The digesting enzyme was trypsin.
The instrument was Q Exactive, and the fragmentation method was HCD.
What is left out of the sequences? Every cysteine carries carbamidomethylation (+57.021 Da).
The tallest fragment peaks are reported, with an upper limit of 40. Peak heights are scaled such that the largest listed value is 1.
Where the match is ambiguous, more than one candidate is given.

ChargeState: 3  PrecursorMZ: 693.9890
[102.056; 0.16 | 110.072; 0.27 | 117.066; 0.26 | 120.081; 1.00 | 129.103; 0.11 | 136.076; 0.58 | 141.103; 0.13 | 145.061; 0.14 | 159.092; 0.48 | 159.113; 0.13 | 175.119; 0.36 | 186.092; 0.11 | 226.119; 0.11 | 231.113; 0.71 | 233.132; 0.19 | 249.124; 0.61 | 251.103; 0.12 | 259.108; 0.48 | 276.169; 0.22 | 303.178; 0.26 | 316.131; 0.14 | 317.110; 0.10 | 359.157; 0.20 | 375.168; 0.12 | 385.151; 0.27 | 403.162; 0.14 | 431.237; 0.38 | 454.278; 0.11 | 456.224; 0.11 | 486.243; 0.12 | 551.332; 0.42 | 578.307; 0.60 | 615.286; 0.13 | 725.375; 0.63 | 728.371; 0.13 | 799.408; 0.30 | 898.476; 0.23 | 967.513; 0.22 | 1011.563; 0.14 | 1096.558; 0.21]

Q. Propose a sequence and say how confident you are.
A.
  EFGSVDYWEK[GG]FFQQR [99%]

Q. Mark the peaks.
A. 102.056 is a1, 117.066 is int. GS-CO, 120.081 is immonium F, 136.076 is immonium Y, 145.061 is int. GS, 159.092 is immonium W, 175.119 is y1, 249.124 is a2, 259.108 is b2-H2O, 303.178 is y2, 316.131 is b3-H2O, 359.157 is int. GSVD, 403.162 is b4-H2O, 431.237 is y3, 578.307 is y4, 725.375 is y5, 967.513 is y6, 1096.558 is y7

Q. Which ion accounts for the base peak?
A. What appears at m/z 120.081 is immonium F, namely the immonium ion of phenylalanine.